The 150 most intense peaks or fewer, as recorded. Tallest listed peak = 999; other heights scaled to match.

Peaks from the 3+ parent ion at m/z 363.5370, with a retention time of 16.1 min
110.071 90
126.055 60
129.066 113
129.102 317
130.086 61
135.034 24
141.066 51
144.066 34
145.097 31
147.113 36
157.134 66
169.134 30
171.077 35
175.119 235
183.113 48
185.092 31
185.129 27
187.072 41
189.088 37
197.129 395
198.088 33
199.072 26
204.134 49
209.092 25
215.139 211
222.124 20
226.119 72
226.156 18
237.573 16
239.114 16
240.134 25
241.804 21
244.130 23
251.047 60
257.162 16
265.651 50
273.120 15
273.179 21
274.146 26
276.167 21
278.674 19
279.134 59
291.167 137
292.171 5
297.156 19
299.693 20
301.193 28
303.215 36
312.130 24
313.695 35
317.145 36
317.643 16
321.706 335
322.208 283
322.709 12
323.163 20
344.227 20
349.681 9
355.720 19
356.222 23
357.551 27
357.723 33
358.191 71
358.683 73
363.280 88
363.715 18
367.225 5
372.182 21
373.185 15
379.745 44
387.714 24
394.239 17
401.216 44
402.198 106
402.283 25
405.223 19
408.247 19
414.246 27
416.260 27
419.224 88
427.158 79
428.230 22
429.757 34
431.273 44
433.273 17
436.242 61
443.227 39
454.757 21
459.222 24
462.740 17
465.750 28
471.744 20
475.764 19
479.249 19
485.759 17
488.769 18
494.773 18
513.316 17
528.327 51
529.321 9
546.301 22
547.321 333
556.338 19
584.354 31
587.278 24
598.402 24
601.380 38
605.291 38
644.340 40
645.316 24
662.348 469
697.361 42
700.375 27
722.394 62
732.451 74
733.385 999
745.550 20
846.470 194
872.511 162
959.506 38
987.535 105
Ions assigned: 733.385 -> y7 | 662.348 -> y6 | 547.321 -> y5 | 129.102 -> y1-H2O | 215.139 -> a2 | 846.470 -> y8 | 291.167 -> y3 | 402.198 -> y4-NH3 | 419.224 -> y4 | 358.683 -> y7-NH3++ | 358.191 -> y7-H2O++ | 157.134 -> int(IA-CO) | 130.086 -> y1-NH3 | 265.651 -> y5-NH3++ | 204.134 -> y2 | 401.216 -> y4-H2O | 187.072 -> int(AD) | 644.340 -> y6-H2O | 443.227 -> int(ADKQ) | 147.113 -> y1 | 185.129 -> int(IA) | 645.316 -> y6-NH3 | 459.222 -> int(DKQS) | 356.222 -> b3 | 244.130 -> int(DK) | 471.744 -> b9++ | 323.163 -> y6-NH3++ | 462.740 -> b9-H2O++ | 257.162 -> int(KQ) | 273.120 -> int(QSG) | 292.171 -> y3 isotope
Potential peptides:
- EIIADKQSGK - 0.99
Modified residues: none
Chemical formula: C46H81N13O17
Monoisotopic mass: 1087.5873 Da
Mass error: +1.7 ppm
Share of listed intensity explained: 46%
Bond coverage: 8 of 9
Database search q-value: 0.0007
From protein: Heterogeneous nuclear ribonucleoprotein A0 (HNRNPA0, Q13151)
Species: Homo sapiens
Measured neutral mass: 1087.589 Da
Order not shown by the fragments: E1-I2

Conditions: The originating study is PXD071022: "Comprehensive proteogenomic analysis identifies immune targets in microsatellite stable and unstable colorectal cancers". This sample is of Homo sapiens origin. The sample: material: primary tumor tissue (colon); clinical group: colorectal adenocarcinoma; extract: HLA class I peptides (W6/32 immunoprecipitation). Digestion enzyme: none used. MS/MS acquired on Orbitrap Ascend.